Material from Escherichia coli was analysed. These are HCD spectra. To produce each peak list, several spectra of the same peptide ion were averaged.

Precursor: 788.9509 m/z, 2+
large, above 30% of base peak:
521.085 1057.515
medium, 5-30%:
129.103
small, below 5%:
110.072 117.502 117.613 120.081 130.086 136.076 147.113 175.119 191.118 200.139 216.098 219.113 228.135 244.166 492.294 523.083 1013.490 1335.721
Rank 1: KLADDINVLYTAIK, 0.60
Peaks accounted for: y1-H2O = 129.103; y1-NH3 = 130.086; imm(Y) = 136.076; y1 = 147.113; y12 = 1335.721